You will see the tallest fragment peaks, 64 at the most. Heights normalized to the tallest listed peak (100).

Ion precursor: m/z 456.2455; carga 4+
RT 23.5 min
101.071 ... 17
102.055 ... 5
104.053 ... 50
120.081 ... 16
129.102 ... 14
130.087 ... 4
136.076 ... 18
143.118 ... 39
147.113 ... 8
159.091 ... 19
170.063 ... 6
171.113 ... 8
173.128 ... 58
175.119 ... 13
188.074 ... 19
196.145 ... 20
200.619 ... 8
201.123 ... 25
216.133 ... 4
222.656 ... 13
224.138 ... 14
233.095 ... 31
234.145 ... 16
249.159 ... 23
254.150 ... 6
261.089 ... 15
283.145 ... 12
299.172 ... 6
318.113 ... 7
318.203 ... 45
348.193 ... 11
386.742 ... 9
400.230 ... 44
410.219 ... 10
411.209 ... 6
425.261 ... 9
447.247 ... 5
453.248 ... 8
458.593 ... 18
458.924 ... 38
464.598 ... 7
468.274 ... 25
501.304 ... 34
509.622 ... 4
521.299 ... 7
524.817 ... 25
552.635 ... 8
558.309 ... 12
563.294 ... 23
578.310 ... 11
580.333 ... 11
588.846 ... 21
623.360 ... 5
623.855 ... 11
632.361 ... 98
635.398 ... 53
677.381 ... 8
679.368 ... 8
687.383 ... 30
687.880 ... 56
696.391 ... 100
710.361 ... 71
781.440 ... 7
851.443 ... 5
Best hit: MEGIQSQLYKAELRR
Est. probability: 99%
PTMs: none
Mass error: -2.1 ppm
Intensity explained: 47%
Order not fixed by the main ion series: M1-E2, K10-E12, L13-R14
Peak annotations: Imm-Q (101.071); Imm-E (102.055); Imm-M (104.053); Imm-Y (136.076); GI-CO internal (143.118); GI internal (171.113); y1 (175.119); y3^2 (222.656); a2 (233.095); b2 (261.089); GIQ internal (299.172); b3 (318.113); y6^2 (386.742); y11^3 (464.598); y7^2 (468.274); y13^3 (521.299); y8^2 (524.817); y9-NH3^2 (580.333); y9^2 (588.846); y10-H2O^2 (623.360); y10^2 (632.361); y11-H2O^2 (687.383); y11-NH3^2 (687.880); y11^2 (696.391); y13^2 (781.440)

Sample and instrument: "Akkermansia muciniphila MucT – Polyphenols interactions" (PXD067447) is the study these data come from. Biological source: Akkermansia muciniphila ATCC BAA-835. Experimental condition: strain: MucT (ATCC BAA-835); material: cells; medium: basal medium; treatment: vehicle control; time: 21 h. The protease here was trypsin. Instrument: Orbitrap Exploris 480 (fragmentation by HCD).